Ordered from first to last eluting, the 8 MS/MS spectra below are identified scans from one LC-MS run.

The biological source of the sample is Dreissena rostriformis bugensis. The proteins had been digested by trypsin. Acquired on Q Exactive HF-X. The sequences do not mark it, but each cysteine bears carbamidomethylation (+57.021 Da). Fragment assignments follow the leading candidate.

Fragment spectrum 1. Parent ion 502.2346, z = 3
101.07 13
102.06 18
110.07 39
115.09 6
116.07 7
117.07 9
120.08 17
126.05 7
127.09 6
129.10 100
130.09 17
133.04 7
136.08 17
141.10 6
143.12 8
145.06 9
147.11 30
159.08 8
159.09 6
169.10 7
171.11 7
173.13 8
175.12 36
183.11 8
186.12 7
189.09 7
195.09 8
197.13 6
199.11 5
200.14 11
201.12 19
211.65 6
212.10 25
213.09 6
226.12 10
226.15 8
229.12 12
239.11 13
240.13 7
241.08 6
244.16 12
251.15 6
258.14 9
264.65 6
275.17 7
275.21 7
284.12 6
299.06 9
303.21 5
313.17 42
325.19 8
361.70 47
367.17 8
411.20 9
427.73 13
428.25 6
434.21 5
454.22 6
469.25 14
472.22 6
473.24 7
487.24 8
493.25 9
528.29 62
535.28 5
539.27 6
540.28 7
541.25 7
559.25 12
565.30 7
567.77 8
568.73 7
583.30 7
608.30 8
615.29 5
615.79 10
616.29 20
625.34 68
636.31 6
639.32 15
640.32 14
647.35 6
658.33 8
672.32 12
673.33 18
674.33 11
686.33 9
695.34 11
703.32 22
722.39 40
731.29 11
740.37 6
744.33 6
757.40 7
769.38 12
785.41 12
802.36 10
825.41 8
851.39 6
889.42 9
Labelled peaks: 110.07 [Imm-H], 117.07 [a2+], 129.10 [y1-H2O+], 130.09 [y1-NH3+], 145.06 [b2+], 147.11 [y1+], 200.14 [y2-H2O+], 201.12 [y2-NH3+], 258.14 [y3-NH3+], 275.17 [y3+], 454.22 [y13+++], 469.25 [y5+], 616.29 [y6+], 639.32 [y7-CH4SO+], 672.32 [y13-NH3++], 703.32 [b7+], 825.41 [b9-CH4SO+], 889.42 [b9+]
Candidate peptides:
1. GSPNIM(ox)SVSM(ox)GHGAK, fairly confident

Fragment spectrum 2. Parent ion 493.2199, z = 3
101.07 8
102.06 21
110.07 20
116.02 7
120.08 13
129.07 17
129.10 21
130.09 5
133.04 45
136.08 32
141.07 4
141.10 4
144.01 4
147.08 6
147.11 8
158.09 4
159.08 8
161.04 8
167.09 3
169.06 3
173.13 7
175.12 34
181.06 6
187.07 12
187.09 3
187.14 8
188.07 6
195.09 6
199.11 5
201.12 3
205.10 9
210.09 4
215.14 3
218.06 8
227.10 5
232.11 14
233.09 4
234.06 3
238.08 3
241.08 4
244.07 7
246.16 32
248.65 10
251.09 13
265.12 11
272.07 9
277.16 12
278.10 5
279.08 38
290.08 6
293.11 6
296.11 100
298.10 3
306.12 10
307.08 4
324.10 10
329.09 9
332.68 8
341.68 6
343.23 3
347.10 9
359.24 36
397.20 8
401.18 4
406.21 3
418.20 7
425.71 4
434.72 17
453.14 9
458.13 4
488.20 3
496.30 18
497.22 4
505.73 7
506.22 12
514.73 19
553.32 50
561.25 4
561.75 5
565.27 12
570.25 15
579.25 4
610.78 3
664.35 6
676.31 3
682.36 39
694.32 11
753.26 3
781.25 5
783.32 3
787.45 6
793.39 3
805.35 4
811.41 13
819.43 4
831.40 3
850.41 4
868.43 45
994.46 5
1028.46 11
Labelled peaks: 101.07 [a1+], 102.06 [Imm-E], 110.07 [Imm-H], 120.08 [Imm-F], 158.09 [a2+], 169.06 [b2-NH3+], 175.12 [y1+], 306.12 [b3-NH3+], 401.18 [y3-NH3+], 418.20 [y3+], 565.27 [y4+], 676.31 [y5-H2O+], 694.32 [y5+], 805.35 [y6-NH3+]
Candidate peptides:
1. QGHMTTQEFNER, fairly confident
Another precursor seems to contribute: CYECGEEGHLAR, 3+, precursor 494.20. Ions: 246.16 [y2+], 324.10 [b2+], 359.24 [y3+], 453.14 [b3+], 496.30 [y4+], 553.32 [y5+], 682.36 [y6+], 811.41 [y7+], 868.43 [y8+], 1028.46 [y9+]

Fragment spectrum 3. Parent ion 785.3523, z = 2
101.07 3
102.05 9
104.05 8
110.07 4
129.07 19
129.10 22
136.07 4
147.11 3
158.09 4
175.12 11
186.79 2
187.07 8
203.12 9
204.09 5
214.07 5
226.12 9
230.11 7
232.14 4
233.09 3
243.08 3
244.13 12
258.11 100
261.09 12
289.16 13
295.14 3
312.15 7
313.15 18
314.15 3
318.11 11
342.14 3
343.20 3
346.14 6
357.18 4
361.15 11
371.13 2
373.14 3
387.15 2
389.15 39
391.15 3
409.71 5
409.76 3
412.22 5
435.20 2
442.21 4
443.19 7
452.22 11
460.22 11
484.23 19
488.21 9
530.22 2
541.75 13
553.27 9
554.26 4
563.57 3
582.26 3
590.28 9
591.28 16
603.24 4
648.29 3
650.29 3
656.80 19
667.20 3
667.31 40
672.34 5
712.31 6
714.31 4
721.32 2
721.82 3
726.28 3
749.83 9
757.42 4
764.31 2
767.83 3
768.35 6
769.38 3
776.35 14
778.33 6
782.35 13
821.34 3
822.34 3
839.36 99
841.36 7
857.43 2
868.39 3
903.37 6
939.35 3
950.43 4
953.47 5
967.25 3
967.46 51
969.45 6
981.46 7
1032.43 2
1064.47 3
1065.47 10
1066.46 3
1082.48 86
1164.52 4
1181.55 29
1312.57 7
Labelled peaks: 101.07 [a2+], 102.05 [Imm-E], 104.05 [Imm-M], 129.07 [b2+], 136.07 [Imm-Y], 158.09 [y1-NH3+], 175.12 [y1+], 187.07 [int. GE], 230.11 [a3+], 232.14 [y2+], 233.09 [int. EM-CO], 243.08 [int. EM-H2O], 244.13 [int. DK], 258.11 [b3+], 261.09 [int. EM], 289.16 [y3+], 318.11 [int. GEM], 343.20 [int. VDK], 346.14 [int. MVD], 361.15 [a4+], 371.13 [b4-H2O+], 389.15 [b4+], 435.20 [y4-NH3+], 443.19 [b9-H2O++], 452.22 [y4+], 460.22 [a5+], 484.23 [y9++], 488.21 [b5+], 541.75 [y10++], 553.27 [y5+], 582.26 [y11-H2O++], 591.28 [y11++], 603.24 [b6+], 648.29 [y12-NH3++], 650.29 [y6-NH3+], 656.80 [y12++], 667.31 [y6+], 712.31 [y13-H2O++], 714.31 [b7-NH3+], 721.32 [y13++], 749.83 [y14++], 776.35 [precursor-H2O++], 782.35 [y7+], 821.34 [y8-H2O+], 822.34 [y8-NH3+], 839.36 [y8+], 903.37 [b9+], 950.43 [y9-NH3+], 967.46 [y9+], 1064.47 [y10-H2O+], 1065.47 [y10-NH3+], 1082.48 [y10+], 1164.52 [y11-NH3+], 1181.55 [y11+], 1312.57 [y12+]
Candidate peptides:
1. AGEMVDKGDNTYGGR, confident

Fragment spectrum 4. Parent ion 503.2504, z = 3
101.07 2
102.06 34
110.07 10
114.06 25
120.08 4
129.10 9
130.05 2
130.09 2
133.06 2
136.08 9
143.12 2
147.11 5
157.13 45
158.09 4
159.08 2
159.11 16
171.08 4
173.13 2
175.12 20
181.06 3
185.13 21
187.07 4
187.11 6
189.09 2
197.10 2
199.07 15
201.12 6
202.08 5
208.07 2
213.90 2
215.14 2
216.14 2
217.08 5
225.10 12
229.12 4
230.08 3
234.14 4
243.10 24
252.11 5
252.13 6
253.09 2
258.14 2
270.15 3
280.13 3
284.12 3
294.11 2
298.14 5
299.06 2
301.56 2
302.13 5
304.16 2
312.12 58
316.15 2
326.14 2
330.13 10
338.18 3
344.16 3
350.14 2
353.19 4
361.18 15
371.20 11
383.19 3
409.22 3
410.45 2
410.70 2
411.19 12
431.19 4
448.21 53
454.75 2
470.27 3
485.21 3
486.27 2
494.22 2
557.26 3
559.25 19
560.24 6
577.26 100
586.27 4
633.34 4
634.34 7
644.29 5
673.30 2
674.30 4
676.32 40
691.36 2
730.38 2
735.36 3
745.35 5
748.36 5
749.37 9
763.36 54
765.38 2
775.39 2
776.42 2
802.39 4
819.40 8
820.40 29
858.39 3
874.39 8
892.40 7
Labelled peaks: 101.07 [Imm-Q], 110.07 [Imm-H], 158.09 [y1-NH3+], 175.12 [y1+], 197.10 [a2+], 225.10 [b2+], 338.18 [b3+], 383.19 [b7++], 409.22 [b4+], 485.21 [y8-NH3++], 557.26 [y4+], 633.34 [b6-NH3+], 644.29 [y5+], 748.36 [b7-NH3+], 858.39 [y7+]
Candidate peptides:
1. SHIAIQDVSHNMR, fairly confident

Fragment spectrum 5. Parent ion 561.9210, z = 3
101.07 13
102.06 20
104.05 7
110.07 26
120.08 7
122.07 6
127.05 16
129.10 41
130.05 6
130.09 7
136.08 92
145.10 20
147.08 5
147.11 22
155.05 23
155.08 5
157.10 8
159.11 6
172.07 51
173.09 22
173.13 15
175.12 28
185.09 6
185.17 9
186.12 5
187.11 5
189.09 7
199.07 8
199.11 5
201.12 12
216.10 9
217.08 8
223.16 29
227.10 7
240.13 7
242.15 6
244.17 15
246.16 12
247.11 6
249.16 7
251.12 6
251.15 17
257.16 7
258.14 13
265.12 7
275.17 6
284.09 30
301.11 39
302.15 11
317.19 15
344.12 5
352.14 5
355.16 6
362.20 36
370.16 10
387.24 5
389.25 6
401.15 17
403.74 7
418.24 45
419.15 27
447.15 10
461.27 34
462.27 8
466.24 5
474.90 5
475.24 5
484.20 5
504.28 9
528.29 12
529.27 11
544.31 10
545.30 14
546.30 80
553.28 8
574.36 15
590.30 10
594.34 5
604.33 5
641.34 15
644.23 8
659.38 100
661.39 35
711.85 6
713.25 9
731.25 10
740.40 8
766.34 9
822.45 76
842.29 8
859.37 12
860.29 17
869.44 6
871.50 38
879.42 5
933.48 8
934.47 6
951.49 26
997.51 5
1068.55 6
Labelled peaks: 101.07 [Imm-Q], 102.06 [Imm-E], 104.05 [Imm-M], 110.07 [Imm-H], 129.10 [y1-H2O+], 130.09 [y1-NH3+], 136.08 [Imm-Y], 147.11 [y1+], 173.09 [y3-NH3++], 257.16 [y2-H2O+], 258.14 [y2-NH3+], 275.17 [y2+], 352.14 [b3-H2O+], 362.20 [y3+], 370.16 [b3+], 461.27 [y4+], 484.20 [b5+], 574.36 [y5+], 644.23 [b6+], 661.39 [y6+], 713.25 [b7-H2O+], 731.25 [b7+], 842.29 [b8-H2O+]
Candidate peptides:
1. TMHGGCSEYSIVSQK, confident
Another precursor seems to contribute: TASPEQAQEVHDTLR, 3+, precursor 561.28. Ions: 175.12 [y1+], 389.25 [y3+], 504.28 [y4+], 641.34 [y5+], 740.40 [y6+], 869.44 [y7+], 997.51 [y8+], 1068.55 [y9+]

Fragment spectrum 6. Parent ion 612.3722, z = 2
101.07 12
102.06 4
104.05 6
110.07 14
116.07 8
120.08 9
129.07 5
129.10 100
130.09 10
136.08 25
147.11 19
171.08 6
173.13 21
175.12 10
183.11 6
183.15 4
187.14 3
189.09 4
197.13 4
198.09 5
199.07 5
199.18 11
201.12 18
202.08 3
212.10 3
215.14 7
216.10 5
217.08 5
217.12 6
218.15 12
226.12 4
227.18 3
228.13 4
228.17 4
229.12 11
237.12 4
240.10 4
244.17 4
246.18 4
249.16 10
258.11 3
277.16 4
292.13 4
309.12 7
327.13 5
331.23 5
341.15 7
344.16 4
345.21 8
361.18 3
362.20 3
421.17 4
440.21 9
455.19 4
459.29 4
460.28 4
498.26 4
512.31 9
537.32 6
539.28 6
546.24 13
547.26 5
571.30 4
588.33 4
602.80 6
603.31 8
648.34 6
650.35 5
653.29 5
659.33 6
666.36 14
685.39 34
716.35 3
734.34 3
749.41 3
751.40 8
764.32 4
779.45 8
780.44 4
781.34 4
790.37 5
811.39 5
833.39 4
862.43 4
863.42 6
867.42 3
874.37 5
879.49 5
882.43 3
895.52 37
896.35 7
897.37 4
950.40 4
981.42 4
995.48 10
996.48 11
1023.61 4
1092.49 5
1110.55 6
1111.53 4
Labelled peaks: 102.06 [Imm-E], 129.10 [y1-H2O+], 130.09 [y1-NH3+], 147.11 [y1+], 173.13 [a2+], 183.11 [b2-H2O+], 201.12 [b2+], 228.17 [y2-H2O+], 246.18 [y2+], 341.15 [int. PEN], 440.21 [int. PENV], 459.29 [y4+], 512.31 [y9++], 539.28 [int. PENVV], 571.30 [y5-NH3+], 588.33 [y5+], 650.35 [int. PIPENV], 685.39 [y6+], 879.49 [b8+], 895.52 [y8+], 1023.61 [y9+]
Candidate peptides:
1. TVKPIPENVVK, confident

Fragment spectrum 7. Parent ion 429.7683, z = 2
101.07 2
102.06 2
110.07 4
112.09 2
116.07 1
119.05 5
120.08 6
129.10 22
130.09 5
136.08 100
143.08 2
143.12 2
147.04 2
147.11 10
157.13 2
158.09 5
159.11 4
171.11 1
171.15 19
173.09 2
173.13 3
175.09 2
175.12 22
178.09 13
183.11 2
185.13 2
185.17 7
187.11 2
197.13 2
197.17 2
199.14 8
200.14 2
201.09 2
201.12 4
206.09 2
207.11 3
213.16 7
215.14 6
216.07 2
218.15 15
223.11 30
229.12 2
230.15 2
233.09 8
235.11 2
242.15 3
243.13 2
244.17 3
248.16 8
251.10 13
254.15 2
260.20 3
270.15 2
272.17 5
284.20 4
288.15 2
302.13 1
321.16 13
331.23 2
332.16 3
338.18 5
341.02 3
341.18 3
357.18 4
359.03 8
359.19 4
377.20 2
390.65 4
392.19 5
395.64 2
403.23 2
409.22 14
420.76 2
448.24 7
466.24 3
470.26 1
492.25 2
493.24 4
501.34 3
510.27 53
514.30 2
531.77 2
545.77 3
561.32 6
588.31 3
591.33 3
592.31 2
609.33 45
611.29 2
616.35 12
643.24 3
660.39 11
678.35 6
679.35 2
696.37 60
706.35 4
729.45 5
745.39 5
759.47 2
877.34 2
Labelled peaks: 102.06 [Imm-E], 129.10 [y1-H2O+], 130.09 [y1-NH3+], 147.11 [y1+], 171.15 [a2+], 199.14 [b2+], 230.15 [y2-H2O+], 248.16 [y2+], 359.19 [y3-H2O+], 377.20 [y3+], 420.76 [precursor-H2O++], 448.24 [y4+], 561.32 [y5+], 660.39 [y6+], 759.47 [y7+]
Candidate peptides:
1. VVVLAETK, fairly confident

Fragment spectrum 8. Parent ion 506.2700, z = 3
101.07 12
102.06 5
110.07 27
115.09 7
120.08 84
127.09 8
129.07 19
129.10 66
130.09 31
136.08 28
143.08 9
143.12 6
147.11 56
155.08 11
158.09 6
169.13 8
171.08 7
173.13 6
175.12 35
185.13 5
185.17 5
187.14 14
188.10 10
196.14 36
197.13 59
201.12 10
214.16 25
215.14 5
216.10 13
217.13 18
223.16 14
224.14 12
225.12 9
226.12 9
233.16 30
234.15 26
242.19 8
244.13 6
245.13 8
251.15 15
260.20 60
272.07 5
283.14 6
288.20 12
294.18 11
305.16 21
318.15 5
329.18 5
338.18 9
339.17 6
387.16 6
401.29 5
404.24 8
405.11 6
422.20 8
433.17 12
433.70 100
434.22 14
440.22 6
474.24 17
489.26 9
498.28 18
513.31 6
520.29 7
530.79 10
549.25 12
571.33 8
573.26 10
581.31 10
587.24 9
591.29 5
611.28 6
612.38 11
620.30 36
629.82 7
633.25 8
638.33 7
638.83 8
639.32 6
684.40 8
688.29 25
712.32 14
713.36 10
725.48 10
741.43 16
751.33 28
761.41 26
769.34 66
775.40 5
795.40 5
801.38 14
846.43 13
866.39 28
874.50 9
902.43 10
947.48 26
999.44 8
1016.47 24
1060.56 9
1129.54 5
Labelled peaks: 101.07 [a1+], 102.06 [Imm-E], 129.10 [y1-H2O+], 130.09 [y1-NH3+], 147.11 [y1+], 214.16 [a2+], 224.14 [b2-H2O+], 225.12 [b2-NH3+], 242.19 [y2-H2O+], 260.20 [y2+], 329.18 [int. LNT], 338.18 [b3-H2O+], 339.17 [b3-NH3+], 387.16 [int. RDD], 440.22 [b4-NH3+], 474.24 [y8++], 530.79 [y9++], 581.31 [y10++], 620.30 [b11-H2O++], 629.82 [y11-NH3++], 638.33 [y11++], 638.83 [y11++ 13C], 775.40 [y6+], 846.43 [y7+], 947.48 [y8+], 1060.56 [y9+]
Candidate peptides:
1. QLNTLTAERDDLK, confident
Another precursor seems to contribute: FPGYDAESK, 2+, precursor 507.23. Ions: 234.15 [y2+], 245.13 [b2+], 434.22 [y4+], 549.25 [y5+], 712.32 [y6+], 769.34 [y7+], 866.39 [y8+]